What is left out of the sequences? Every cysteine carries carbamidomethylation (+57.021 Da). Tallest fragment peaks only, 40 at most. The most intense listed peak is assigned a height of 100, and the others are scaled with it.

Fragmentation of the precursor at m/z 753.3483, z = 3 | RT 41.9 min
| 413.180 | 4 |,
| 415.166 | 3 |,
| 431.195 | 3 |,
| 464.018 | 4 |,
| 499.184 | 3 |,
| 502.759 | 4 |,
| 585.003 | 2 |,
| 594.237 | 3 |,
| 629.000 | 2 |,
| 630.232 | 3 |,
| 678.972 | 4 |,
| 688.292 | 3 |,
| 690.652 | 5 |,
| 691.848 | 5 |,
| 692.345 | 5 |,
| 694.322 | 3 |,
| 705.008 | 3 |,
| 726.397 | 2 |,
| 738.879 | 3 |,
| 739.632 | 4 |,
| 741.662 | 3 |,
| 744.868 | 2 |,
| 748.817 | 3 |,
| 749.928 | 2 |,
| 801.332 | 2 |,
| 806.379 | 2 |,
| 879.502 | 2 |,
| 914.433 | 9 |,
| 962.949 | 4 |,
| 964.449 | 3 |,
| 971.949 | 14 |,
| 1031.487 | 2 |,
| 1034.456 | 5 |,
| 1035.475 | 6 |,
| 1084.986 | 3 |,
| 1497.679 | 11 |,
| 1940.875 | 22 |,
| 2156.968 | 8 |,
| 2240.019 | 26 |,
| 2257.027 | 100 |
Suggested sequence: TSQNSELN[+0.9840]NMQDLVEDYKK via the M+1 peak (confidence 15%) / TSQNSELN[+0.9840]N[+0.9840]MQDLVEDYKK (confidence 15%) / TSQNSELN[+0.9840]NMQ[+0.9840]DLVEDYKK (confidence 5%) / TSQNSELNN[+0.9840]MQ[+0.9840]DLVEDYKK (confidence 5%)
Annotated peaks, assuming the first: 413.180 = b4-H2O, 431.195 = b4, 630.232 = b6-NH3, 691.848 = y11^2+, 692.345 = y11^2+ isotope, 1497.679 = y12, 1940.875 = y16, 2257.027 = parent

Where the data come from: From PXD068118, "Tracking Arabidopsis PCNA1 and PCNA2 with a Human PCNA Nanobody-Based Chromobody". Biological source: Arabidopsis thaliana. Sample details: material: flower buds; treatment: pull-down with RFP-Trap; extract: formaldehyde cross-linked RFP-Trap immunoprecipitate. The proteins underwent trypsin digestion. MS used: timsTOF Pro 2.